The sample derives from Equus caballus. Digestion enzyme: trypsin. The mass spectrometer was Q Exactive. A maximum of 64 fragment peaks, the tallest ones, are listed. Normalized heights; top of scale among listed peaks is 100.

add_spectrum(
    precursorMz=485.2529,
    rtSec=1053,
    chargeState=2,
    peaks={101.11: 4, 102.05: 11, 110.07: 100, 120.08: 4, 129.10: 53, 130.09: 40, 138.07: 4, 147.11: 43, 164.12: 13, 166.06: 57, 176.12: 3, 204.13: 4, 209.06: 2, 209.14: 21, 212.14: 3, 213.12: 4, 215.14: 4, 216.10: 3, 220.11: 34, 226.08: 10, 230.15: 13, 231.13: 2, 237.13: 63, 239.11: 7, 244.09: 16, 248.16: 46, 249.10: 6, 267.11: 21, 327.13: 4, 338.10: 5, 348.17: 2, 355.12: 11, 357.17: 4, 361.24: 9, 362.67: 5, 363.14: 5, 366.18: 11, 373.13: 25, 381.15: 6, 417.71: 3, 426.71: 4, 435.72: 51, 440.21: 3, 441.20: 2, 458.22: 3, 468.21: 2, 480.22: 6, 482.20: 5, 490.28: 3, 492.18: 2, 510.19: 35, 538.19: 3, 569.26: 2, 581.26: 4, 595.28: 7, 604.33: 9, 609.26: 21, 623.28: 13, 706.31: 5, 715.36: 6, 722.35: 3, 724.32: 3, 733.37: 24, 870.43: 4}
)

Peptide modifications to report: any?
No reportable modification.

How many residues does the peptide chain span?
Number of residues: 8.

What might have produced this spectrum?
VHENEITK (prob. 0.99)

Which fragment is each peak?
101.11,Imm-K
102.05,Imm-E
110.07,Imm-H
129.10,y1-H2O
130.09,y1-NH3
147.11,y1
209.14,a2
215.14,int IT
216.10,int EN-CO
226.08,int EN-H2O
230.15,y2-H2O
231.13,y2-NH3
237.13,b2
239.11,int HE-CO
244.09,int EN
248.16,y2
249.10,int HE-H2O
267.11,int HE
348.17,b3-H2O
355.12,int ENE-H2O
357.17,int NEI
361.24,y3
363.14,int HEN-H2O
366.18,b3
373.13,int ENE
381.15,int HEN
426.71,y7-H2O^2
435.72,y7^2
458.22,int NEIT
480.22,b4
490.28,y4
510.19,int HENE
581.26,a5
604.33,y5
609.26,b5
715.36,y6-H2O
722.35,b6
733.37,y6
870.43,y7

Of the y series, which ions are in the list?
y1, y2, y3, y4, y5, y6 and y7.